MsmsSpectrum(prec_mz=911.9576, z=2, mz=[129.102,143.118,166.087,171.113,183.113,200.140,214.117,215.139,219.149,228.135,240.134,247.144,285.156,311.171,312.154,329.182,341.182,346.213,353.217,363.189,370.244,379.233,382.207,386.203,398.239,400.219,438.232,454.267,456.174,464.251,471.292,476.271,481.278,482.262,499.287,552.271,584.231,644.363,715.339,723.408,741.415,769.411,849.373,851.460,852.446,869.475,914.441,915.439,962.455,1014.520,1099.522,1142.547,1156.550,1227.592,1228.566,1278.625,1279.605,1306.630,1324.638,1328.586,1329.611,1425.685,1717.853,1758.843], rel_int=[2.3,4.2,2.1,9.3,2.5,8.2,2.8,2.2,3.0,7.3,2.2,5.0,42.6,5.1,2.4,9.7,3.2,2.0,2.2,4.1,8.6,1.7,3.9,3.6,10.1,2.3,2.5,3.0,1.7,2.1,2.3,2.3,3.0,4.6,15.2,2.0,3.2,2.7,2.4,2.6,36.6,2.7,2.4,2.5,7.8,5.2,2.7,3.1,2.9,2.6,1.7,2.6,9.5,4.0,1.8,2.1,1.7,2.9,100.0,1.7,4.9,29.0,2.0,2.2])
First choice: AVNITPAGS[+27.9949]DQPPALSEK
Match probability: 90%
Precursor error: -5.6 ppm
Explained intensity: 81%
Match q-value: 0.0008
Species: Sordaria macrospora
Measured neutral mass: 1821.901 Da
Stretches of unproven order: A1-V2, S9-D10, P13-A14, S16-K18
Explained peaks: 129.102 is y1-H2O, 143.118 is a2, 171.113 is b2, 200.140 is int NI-CO, 214.117 is int VN, 215.139 is int IT, 228.135 is int NI, 285.156 is b3, 311.171 is int NIT-H2O, 329.182 is int NIT, 363.189 is y3, 370.244 is a4, 379.233 is int PPAL, 398.239 is b4, 456.174 is int S[+27.9949]DQP, 471.292 is a5, 476.271 is y4, 481.278 is b5-H2O, 482.262 is b5-NH3, 499.287 is b5, 584.231 is int PAGS[+27.9949]DQ, 644.363 is y6, 723.408 is y7-H2O, 741.415 is y7, 851.460 is y8-H2O, 852.446 is y8-NH3, 869.475 is y8, 1099.522 is y10, 1156.550 is y11, 1227.592 is y12, 1306.630 is y13-H2O, 1324.638 is y13, 1425.685 is y14

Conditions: The analysed material came from Sordaria macrospora. The sample: material: mycelium; medium: biomalt maize medium (BMM), liquid; time: 3 days growth; extract: anti-TagRFP-T pulldown, in-gel tryptic digest. Digestion was done with trypsin. Which instrument? Q Exactive HF. Multiply charged fragments may be listed at their singly charged m/z, since the data were charge-deconvoluted.